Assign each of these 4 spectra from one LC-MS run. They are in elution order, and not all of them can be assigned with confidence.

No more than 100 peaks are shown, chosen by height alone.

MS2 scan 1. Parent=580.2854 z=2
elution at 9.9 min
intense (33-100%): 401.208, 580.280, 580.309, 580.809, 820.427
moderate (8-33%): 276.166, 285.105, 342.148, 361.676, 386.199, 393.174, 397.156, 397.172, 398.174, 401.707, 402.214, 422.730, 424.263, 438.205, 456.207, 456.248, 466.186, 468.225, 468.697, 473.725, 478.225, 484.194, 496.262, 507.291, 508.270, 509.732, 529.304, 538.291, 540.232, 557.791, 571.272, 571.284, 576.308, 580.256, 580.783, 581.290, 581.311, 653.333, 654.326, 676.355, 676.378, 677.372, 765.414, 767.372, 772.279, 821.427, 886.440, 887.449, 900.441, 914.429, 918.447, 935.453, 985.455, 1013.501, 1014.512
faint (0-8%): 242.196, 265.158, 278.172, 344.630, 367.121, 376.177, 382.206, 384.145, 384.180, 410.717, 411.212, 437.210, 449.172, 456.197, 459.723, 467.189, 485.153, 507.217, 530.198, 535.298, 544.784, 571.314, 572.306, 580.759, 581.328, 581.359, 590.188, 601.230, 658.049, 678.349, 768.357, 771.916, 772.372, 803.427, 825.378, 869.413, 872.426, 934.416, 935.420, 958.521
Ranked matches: {"(pyro)-ELDGSFKPER": "fair"}
Interpreted peaks: 401.208 y(3); 529.304 y(4); 676.378 y(5); 382.206 y(6)++; 820.427 y(7); 410.717 y(7)++; 935.453 y(8); 468.225 y(8)++; 397.172 b(4); 484.194 b(5); 985.455 b(9); 384.180 y(3)-NH3; 459.723 y(8)-NH3++; 466.186 b(5)-H2O; 456.207 a(5); 571.284 precursor-H2O++; 398.174 b(4) 13C; 402.214 y(3) 13C; 467.189 b(5)-H2O 13C; 821.427 y(7) 13C

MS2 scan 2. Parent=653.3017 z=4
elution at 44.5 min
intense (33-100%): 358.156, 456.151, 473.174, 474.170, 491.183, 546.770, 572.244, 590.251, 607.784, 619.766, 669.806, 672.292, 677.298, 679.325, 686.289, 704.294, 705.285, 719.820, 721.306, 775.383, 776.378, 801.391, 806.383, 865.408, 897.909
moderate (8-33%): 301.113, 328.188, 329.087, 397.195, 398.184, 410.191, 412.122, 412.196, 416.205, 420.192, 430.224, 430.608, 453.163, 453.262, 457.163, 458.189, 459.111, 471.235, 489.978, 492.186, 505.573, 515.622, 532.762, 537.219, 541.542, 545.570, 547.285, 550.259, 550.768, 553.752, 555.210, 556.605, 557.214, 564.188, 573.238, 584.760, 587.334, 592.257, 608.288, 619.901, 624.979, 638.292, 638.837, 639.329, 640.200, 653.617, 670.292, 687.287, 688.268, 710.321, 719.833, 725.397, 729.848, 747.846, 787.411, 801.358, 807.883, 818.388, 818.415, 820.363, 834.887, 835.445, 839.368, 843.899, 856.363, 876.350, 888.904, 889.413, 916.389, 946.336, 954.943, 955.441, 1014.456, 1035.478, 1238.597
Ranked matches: {"QC(cam)TTVNLEDLVVAHHEM(ox)GHIQY": "tentative"}
Interpreted peaks: 619.766 y(10)++; 775.383 y(13)++; 491.183 b(4); 590.251 b(5); 704.294 b(6); 876.350 y(7)-NH3; 710.321 y(12)-NH3++; 888.904 y(15)-NH3++; 473.174 b(4)-H2O; 572.244 b(5)-H2O; 573.238 b(5)-NH3; 686.289 b(6)-H2O; 358.156 internal LED; 416.205 internal TTVN; 471.235 internal LEDL; 492.186 b(4) 13C; 687.287 b(6)-H2O 13C; 889.413 y(15)-NH3++ 13C

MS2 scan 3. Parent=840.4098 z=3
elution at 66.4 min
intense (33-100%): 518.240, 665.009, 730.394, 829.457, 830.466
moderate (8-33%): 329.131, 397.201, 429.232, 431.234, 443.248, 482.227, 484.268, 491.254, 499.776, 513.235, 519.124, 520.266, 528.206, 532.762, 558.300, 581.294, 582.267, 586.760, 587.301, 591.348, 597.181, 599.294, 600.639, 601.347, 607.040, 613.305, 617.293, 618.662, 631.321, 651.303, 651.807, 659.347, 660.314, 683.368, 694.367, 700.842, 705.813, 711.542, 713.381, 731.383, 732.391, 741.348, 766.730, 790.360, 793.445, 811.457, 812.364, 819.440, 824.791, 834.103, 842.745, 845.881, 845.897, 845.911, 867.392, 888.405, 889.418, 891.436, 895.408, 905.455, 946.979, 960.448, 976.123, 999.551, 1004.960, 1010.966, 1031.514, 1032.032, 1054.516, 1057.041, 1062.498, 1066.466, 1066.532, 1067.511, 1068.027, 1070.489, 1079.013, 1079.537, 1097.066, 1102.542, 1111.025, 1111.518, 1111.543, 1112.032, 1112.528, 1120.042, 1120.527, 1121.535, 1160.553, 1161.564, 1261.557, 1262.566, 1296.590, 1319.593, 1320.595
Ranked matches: {"IVSTTEVVPALDDLNSHVTC(cam)SVY": "good"}
Modifications: carbamidomethylation on C20
Calculated monoisotopic mass: 2518.2261 Da
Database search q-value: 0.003
Peptide ends: one end was not made by the enzyme
Interpreted peaks: 528.206 y(4); 1066.466 y(9); 845.897 y(15)++; 895.408 y(16)++; 631.321 b(6); 730.394 b(7); 829.457 b(8); 1120.042 b(21)++; 484.268 b(5)-H2O; 613.305 b(6)-H2O; 811.457 b(8)-H2O; 1067.511 b(20)-H2O++; 1068.027 b(20)-NH3++; 1111.025 b(21)-H2O++; 1111.543 b(21)-NH3++; 1160.553 b(22)-H2O++; 429.232 internal TEVV; 830.466 b(8) 13C; 1111.518 b(21)-H2O++ 13C

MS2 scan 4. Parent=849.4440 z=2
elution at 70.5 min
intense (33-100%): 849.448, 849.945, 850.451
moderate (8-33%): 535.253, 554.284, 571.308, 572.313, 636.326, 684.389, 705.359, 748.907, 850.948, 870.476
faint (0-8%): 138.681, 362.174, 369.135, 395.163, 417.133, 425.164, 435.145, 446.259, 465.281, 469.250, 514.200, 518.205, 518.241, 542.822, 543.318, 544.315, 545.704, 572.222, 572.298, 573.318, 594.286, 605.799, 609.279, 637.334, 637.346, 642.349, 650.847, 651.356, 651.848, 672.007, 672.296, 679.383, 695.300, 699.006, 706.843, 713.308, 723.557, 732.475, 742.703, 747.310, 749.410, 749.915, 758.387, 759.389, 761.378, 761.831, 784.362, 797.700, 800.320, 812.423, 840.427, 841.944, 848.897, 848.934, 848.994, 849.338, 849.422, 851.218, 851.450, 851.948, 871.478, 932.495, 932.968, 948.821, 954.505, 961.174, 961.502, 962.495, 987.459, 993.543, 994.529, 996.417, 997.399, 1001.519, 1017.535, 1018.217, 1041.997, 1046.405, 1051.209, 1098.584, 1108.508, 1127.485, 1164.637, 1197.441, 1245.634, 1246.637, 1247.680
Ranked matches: {"SNPVHGLPFLPGTSFK": "tentative"}
Interpreted peaks: 636.326 y(6); 650.847 y(12)++; 748.907 y(14)++; 535.253 b(5); 705.359 b(7); 571.308 b(11)-H2O++; 849.448 precursor++; 637.334 y(6) 13C; 749.410 y(14)++ 13C; 749.915 y(14)++ 13C2; 849.945 precursor++ 13C; 850.451 precursor++ 13C2; 850.948 precursor++ 13C3

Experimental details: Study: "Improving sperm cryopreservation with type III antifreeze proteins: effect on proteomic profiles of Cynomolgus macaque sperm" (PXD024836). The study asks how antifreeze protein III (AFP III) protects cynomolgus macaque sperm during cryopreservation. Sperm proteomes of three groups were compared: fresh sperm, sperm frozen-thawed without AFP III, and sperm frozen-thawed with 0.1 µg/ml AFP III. Sample details: organism: Macaca fascicularis; material: sperm. enzyme=trypsin. The instrument in this experiment was timsTOF Pro.